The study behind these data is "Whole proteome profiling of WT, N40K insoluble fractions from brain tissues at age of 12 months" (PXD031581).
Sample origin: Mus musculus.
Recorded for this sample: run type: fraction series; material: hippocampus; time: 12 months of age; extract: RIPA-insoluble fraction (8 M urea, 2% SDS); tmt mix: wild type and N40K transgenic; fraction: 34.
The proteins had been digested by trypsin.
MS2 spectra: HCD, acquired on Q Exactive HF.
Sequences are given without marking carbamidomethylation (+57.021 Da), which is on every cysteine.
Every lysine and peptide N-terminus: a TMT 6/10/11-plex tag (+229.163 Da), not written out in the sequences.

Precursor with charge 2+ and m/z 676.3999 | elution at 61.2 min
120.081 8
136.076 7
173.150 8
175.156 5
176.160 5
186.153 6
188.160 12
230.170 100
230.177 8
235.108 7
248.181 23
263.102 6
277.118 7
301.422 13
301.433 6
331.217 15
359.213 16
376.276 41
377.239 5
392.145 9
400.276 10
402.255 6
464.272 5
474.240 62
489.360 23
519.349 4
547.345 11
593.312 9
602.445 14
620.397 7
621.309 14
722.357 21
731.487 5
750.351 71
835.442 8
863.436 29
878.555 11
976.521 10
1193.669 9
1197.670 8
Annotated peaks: 376.276 y1 +K, 489.360 y2 +L, 602.445 y3 +I, 731.487 y4 +E, 878.555 y5 +F, 359.213 b1 +E, 474.240 b2 +D, 621.309 b3 +F, 750.351 b4 +E, 863.436 b5 +I, 976.521 b6 +L, 331.217 a1, 593.312 a3, 722.357 a4, 835.442 a5, 235.108 DF-CO internal, 263.102 DF internal, 277.118 FE internal, 392.145 DFE internal, 120.081 Imm-F, 230.170 cleaved tag
Best candidate: EDFEILK
Assignment confidence: 0.50
Competing matches: EDFEIIK (prob. 0.50)
I/L variants: identical fragment masses.